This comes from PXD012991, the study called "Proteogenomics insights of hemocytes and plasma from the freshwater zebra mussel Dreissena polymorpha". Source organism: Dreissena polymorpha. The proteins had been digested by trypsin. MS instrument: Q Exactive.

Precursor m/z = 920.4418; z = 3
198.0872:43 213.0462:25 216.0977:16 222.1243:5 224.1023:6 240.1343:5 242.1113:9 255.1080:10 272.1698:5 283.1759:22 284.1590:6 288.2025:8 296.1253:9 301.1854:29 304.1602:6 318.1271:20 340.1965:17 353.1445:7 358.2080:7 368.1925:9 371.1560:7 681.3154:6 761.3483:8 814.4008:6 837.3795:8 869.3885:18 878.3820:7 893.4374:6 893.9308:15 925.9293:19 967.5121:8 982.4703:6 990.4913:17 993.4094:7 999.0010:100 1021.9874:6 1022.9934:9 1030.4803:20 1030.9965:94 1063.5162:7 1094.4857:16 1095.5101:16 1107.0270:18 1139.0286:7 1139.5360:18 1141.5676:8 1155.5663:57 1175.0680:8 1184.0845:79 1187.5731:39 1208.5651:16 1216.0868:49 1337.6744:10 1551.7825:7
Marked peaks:
mz,ion
198.0872,b3-H2O
216.0977,b3
224.1023,internal GPS-H2O
242.1113,internal GPS
304.1602,y2
368.1925,b5-H2O
371.1560,internal GPSE
681.3154,b8-H2O
761.3483,y13++
814.4008,y7-CH4SO
869.3885,y15++
893.9308,y16-CH4SO++
925.9293,y16++
982.4703,y17++
999.0010,y18-CH4SO++
1021.9874,y18-H2O++
1030.4803,y9-CH4SO
1030.9965,y18++
1063.5162,y19-CH4SO++
1094.4857,y9
1095.5101,y19++
1139.0286,y20++
1139.5360,y20++ iso1
1155.5663,y21-CH4SO++
1187.5731,y21++
1216.0868,y22++
Peptide: GTGLGPSEPLLSEGRVDSEAINM[Oxidation]EER - 0.90
PTMs: oxidation on M23 | Chemical formula: C113H187N33O45S | Calculated mass: 2758.3080 Da | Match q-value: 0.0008 | Protein: Cation-transporting P-type ATPase N-terminal domain-containing protein (DPMN_121501, A0A9D4JTL6) | Protein positions: 434-459 | Order not shown by the fragments: G1-G3, S12-E13, G14-D17, S18-E24, E25-R26